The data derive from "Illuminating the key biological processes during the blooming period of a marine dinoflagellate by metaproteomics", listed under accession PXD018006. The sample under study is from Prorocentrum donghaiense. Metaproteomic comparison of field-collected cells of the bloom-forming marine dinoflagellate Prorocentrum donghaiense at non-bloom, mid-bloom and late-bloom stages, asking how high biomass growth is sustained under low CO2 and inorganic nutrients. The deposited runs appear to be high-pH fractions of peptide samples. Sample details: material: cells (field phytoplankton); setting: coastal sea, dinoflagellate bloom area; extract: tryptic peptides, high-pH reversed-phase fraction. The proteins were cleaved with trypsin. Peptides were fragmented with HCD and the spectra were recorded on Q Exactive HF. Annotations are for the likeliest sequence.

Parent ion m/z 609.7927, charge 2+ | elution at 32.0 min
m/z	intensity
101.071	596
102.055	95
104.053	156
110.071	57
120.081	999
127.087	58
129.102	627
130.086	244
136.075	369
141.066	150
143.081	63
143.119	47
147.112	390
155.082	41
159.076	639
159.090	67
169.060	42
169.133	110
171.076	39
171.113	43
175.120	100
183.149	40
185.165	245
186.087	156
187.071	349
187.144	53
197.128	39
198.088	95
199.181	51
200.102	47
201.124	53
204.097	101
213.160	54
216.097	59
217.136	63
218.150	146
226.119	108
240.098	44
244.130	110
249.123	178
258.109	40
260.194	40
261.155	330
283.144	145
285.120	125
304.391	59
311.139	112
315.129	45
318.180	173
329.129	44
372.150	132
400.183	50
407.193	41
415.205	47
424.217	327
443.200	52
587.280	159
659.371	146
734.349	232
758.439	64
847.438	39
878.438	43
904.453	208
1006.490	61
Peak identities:
| m/z | ion |
|---|---|
| 147.112 | y1 |
| 261.155 | y2 |
| 424.217 | y3 |
| 587.280 | y4 |
| 734.349 | y5 |
| 847.438 | y6 |
| 904.453 | y7 |
| 187.071 | b2 |
| 315.129 | b3 |
| 372.150 | b4 |
| 129.102 | y1-H2O |
| 130.086 | y1-NH3 |
| 244.130 | y2-NH3 |
| 407.193 | y3-NH3 |
| 169.060 | b2-H2O |
| 159.076 | a2 |
| 143.119 | GI-CO internal |
| 171.113 | GI internal |
| 186.087 | QG internal |
| 200.102 | AQ internal |
| 283.144 | FY-CO internal |
| 311.139 | FY internal |
| 318.180 | GIF internal |
| 101.071 | imm. Q |
| 120.081 | imm. F |
| 136.075 | imm. Y |
Putative IDs:
1) DAQGIFYYNK (prob. 99%)
Molecular formula: C57H79N13O17
Matched intensity: 68%
Protein: WW domain-containing protein (PCOR1329_LOCUS5253, A0ABN9PTB5)
Residues: 90-99